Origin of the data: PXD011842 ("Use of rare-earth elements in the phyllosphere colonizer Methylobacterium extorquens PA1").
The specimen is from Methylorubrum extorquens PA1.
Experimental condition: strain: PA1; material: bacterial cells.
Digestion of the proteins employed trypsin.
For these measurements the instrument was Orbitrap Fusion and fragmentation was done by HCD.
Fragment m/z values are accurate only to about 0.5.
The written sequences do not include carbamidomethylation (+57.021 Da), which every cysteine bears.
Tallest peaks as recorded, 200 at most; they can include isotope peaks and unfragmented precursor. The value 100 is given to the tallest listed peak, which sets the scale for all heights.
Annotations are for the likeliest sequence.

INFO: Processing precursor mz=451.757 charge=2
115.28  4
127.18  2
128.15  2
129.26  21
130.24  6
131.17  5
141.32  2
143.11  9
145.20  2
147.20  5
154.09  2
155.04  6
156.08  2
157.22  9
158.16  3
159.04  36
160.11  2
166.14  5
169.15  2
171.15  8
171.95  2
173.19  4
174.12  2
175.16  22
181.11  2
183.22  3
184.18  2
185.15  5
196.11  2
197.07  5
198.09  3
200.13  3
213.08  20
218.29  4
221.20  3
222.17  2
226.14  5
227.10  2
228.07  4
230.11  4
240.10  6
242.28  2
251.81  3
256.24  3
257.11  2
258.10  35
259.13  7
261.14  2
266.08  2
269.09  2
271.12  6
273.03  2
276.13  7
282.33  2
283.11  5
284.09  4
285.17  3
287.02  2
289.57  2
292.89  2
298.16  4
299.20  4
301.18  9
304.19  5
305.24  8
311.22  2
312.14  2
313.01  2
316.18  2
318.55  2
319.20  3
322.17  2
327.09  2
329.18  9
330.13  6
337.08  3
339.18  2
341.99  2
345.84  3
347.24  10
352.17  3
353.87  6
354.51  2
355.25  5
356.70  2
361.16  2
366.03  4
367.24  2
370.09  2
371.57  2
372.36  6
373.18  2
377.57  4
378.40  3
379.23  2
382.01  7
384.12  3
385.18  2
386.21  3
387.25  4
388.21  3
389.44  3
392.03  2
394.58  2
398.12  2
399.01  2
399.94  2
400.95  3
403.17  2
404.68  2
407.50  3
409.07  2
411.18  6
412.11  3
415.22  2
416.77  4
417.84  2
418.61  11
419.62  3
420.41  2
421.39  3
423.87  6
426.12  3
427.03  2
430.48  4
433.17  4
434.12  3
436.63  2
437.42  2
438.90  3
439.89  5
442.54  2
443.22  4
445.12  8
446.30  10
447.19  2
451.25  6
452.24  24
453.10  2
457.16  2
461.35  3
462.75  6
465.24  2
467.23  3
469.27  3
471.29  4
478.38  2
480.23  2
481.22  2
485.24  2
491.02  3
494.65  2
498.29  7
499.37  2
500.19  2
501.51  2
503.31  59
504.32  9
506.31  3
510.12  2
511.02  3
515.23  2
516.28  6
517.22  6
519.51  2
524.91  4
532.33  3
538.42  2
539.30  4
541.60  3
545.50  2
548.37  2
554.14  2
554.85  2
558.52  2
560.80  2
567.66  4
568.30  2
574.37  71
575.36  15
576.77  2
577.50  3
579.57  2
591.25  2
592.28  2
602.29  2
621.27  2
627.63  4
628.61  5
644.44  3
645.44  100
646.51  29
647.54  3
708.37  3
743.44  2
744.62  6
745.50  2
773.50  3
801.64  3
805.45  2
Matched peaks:
y1 +R 175.16
y3 +AT 347.24
y4 +V 446.30
y5 +G 503.31
y6 +A 574.37
y7 +A 645.44
b2 +TG 159.04
b3 +V 258.10
b4 +A 329.18
y1-H2O 157.22
b4-H2O 311.22
a4 301.18
y4 isotope 447.19
y5 isotope 504.32
y6 isotope 575.36
y7 isotope 646.51
Leading candidate: TGVAAGVATR
Chance of being right: 0.99
Chemical formula: C37H67N13O13
Calculated mass: 901.4981 Da
Matched intensity: 40%
Bonds covered: 7 of 9
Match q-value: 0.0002
Stretches of unproven order: T1-G2, A8-T9